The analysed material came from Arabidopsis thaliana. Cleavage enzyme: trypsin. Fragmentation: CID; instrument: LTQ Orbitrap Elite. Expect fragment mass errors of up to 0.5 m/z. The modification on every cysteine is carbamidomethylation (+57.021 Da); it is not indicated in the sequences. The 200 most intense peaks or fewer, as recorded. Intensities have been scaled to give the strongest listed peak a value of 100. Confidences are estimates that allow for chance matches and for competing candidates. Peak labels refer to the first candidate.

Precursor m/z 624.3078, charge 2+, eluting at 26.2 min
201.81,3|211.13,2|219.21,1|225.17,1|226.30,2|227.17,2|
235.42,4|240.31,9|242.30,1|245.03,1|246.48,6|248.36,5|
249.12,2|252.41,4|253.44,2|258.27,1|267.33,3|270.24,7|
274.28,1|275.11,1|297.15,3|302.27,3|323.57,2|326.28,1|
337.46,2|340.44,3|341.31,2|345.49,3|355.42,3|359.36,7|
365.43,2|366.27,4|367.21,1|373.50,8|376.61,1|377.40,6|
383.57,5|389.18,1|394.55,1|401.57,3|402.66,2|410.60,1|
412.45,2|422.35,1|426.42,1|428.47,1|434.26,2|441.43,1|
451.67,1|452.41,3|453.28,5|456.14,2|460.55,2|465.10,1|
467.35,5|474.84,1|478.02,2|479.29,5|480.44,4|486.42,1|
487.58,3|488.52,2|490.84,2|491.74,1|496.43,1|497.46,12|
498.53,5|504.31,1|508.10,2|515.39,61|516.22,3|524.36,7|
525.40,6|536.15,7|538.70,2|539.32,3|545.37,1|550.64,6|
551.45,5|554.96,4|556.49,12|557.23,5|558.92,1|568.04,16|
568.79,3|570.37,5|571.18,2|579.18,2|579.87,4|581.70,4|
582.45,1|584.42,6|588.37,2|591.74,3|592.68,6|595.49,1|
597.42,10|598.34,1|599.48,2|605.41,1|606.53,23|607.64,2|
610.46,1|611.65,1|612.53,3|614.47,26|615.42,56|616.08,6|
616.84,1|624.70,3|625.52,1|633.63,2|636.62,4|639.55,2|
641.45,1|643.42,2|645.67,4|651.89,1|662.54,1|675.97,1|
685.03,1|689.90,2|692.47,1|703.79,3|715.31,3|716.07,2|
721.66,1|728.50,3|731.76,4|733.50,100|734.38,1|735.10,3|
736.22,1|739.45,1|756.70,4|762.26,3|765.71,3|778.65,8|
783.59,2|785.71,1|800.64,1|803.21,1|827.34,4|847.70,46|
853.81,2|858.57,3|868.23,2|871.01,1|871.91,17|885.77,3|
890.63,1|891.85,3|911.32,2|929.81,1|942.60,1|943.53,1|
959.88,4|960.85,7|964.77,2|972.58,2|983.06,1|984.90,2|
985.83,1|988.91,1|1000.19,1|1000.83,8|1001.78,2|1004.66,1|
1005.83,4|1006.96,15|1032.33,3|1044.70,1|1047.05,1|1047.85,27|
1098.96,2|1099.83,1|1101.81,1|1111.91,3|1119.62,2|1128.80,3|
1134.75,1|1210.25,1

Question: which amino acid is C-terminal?
The residue is threonine (T).

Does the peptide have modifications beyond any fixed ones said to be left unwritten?
No reportable modification.

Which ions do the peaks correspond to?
{"248.36": "y2", "373.50": "a4", "377.40": "y3", "383.57": "b4-18", "401.57": "b4", "487.58": "a5", "497.46": "b5-18", "515.39": "b5", "516.22": "b5 13C", "568.04": "y11^2", "612.53": "b6", "615.42": "precursor-18^2", "636.62": "y6", "733.50": "y7", "734.38": "y7 13C", "756.70": "b8", "847.70": "y8", "871.91": "b9", "960.85": "y9", "1000.83": "b10", "1001.78": "b10 13C", "1047.85": "y10", "1111.91": "b11-17", "1128.80": "b11"}

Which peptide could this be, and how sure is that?
LSSLNPGSDEKT (0.99)

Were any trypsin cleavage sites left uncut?
It contains 1, located after K11.